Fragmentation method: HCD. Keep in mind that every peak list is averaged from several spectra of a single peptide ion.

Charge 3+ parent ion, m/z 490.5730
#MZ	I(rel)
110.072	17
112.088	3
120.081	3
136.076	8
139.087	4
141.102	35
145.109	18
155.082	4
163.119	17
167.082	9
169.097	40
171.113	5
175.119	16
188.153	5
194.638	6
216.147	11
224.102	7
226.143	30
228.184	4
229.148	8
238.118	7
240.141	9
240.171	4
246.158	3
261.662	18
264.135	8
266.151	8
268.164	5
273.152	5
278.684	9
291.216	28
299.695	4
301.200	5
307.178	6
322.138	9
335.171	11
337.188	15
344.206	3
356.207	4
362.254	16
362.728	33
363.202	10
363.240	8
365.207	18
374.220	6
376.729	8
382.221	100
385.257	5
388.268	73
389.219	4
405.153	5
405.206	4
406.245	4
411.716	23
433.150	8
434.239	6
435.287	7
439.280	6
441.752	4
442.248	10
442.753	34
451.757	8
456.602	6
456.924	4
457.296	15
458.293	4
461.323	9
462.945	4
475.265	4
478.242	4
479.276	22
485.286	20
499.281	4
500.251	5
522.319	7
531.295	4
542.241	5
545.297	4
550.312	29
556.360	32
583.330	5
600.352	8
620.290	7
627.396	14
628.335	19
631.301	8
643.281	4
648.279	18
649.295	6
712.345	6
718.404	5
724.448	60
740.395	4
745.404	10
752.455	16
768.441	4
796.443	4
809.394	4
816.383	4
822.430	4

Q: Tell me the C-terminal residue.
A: That is lysine (K).

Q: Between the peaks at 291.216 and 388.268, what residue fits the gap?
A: Observed difference: 97.052. Matching residue: proline (P). Residue mass: 97.053.

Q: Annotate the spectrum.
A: int(PA-CO) = 141.10, tag ion = 145.11, int(PA) = 169.10, int(AV) = 171.11, a1 = 188.15, y2++ = 194.64, b1 = 216.15, y3-H3PO4++ = 229.15, int(PAP) = 266.15, int(PAV) = 268.16, y4-H3PO4++ = 278.68, y1 = 291.22, int(PAPA) = 337.19, y6-H3PO4++ = 362.73, b3-H3PO4 = 382.22, y2 = 388.27, y6++ = 411.72, int(PS(ph)PA) = 433.15, y3-H3PO4 = 457.30, y3-H3PO4 13C = 458.29, b4-H3PO4 = 479.28, b5-H3PO4 = 550.31, y4-H3PO4 = 556.36, a5 = 620.29, y5-H3PO4 = 627.40, b5 = 648.28, b7-H3PO4 = 718.40, y6-H3PO4 = 724.45, b7 = 816.38, y6 = 822.43

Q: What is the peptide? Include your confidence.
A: (itraq4)-APS(ph)PAPAVS(ph)PK(itraq4) (prob. 99%)

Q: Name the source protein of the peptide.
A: Splicing factor, arginine/serine-rich 19 (Scaf1, Q5U4C3), residues 674 to 684.